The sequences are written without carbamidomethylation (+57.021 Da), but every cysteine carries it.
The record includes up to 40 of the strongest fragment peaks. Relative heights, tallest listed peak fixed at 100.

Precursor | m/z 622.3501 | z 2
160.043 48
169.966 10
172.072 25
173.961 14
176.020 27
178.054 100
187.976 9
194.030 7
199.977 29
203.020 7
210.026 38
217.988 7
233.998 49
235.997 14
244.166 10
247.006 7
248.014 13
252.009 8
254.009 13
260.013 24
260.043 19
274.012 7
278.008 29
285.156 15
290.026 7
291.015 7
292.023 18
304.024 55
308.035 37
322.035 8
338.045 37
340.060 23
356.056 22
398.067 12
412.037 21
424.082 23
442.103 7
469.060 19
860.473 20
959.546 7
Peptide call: GNLVSVTVTEPK, fairly high
Mods: none
Monoisotopic mass: 1242.6820 Da
Bond coverage: 4 of 11
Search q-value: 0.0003
Protein match: Apolipophorins (DBV15_00558, A0A4S2KSG0)
Order taken from the database: G1-N2, S5-E10, P11-K12
Ion assignments:
172.072  b2
244.166  y2
285.156  b3
860.473  y8
959.546  y9

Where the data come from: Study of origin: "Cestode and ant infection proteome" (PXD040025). The biological source of the sample is Temnothorax nylanderi. Protein digestion was performed with trypsin. Instrument: Q Exactive HF; fragmentation: HCD.